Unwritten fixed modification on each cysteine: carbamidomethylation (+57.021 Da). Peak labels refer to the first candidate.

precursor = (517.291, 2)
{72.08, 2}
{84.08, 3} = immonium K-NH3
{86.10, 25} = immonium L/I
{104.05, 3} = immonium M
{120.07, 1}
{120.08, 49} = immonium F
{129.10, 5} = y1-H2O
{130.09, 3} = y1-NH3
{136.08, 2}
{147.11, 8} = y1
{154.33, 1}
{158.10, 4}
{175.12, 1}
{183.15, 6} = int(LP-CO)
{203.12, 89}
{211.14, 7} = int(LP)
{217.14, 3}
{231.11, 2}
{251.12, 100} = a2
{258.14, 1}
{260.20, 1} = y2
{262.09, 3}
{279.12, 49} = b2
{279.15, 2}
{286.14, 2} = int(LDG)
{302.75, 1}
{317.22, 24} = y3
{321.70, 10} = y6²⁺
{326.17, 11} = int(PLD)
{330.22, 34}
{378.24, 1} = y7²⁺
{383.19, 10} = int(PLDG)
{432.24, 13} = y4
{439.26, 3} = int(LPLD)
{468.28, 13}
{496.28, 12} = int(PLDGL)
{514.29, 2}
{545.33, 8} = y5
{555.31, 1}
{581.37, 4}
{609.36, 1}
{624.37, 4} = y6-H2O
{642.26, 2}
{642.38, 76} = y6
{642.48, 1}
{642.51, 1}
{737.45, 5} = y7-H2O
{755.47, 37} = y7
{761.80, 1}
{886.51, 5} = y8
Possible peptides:
#1 FMLPLDGLK, 0.99
Molecular formula: C49H80N10O12S
Explained intensity: 74%
Neutral mass: 1032.567 Da
Residues the ladder does not order: none

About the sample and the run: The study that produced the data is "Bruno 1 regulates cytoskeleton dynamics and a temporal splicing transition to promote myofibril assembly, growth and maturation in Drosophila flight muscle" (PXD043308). Organism of origin: Drosophila melanogaster. Experimental condition: material: flight muscle. Digestion of the proteins employed trypsin. Acquisition details: instrument Q Exactive HF, fragmentation HCD.